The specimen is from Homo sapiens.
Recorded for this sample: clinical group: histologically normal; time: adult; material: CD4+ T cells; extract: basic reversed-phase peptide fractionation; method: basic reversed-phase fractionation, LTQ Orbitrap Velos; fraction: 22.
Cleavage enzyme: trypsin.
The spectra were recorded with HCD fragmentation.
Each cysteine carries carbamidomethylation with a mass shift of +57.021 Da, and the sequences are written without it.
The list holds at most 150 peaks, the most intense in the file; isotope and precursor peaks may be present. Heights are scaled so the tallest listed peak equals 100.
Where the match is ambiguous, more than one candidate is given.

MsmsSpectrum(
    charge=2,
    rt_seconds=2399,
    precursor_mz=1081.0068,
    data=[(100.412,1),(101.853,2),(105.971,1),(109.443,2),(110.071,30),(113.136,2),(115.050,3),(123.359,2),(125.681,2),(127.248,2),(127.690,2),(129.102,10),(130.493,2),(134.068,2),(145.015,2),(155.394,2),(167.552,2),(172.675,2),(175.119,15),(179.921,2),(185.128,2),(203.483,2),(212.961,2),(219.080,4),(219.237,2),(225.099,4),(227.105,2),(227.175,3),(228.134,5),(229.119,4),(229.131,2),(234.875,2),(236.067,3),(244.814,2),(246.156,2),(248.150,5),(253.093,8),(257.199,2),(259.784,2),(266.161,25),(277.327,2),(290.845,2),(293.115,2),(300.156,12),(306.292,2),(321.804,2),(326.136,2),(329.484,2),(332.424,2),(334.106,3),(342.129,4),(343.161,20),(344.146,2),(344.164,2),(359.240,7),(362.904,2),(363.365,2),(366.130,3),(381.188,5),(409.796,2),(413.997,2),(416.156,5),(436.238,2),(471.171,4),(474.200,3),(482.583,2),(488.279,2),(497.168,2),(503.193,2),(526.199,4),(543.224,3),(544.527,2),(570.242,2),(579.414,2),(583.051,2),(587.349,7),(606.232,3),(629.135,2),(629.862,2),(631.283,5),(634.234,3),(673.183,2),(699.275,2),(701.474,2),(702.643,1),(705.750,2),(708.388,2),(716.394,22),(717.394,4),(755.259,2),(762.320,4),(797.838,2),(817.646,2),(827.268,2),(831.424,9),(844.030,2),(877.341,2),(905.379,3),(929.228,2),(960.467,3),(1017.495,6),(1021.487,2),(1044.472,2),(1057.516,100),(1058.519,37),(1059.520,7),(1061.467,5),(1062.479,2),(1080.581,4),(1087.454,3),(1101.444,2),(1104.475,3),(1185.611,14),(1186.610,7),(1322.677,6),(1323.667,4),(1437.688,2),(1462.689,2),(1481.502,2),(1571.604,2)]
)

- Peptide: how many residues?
  Residues: 18.

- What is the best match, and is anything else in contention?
  1) [+43.0058]-ALDMSYDHKPEDEVELAR [confident, 99%]

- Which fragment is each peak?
  175.119: y1 +R
246.156: y2 +A
359.240: y3 +L
488.279: y4 +E
587.349: y5 +V
716.394: y6 +E
831.424: y7 +D
960.467: y8 +E
1057.516: y9 +P
1185.611: y10 +K
1322.677: y11 +H
1437.688: y12 +D
115.050: b1 +[+43.0058]-A
228.134: b2 +L
343.161: b3 +D
474.200: b4 +M
1104.475: b9
229.131: y2-NH3
543.224: b5-H2O
1087.454: b9-NH3
185.128: internal LA
219.080: internal MS
225.099: internal DH-CO
227.105: internal PE
229.119: internal LD
253.093: internal DH
266.161: internal HK
326.136: internal DEV-H2O
334.106: internal DMS
342.129: internal PED
344.146: internal DEV
366.130: internal SYD
381.188: internal DHK
416.156: internal YDH
471.171: internal PEDE
497.168: internal DMSY
570.242: internal PEDEV
110.071: imm(H)
344.164: b3 M+1
717.394: y6 M+1
1058.519: y9 M+1
1059.520: y9 M+2
1186.610: y10 M+1

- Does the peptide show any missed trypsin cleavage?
  None present.

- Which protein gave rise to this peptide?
  Protein phosphatase 1G (PPM1G, O15355), residues 359 to 376.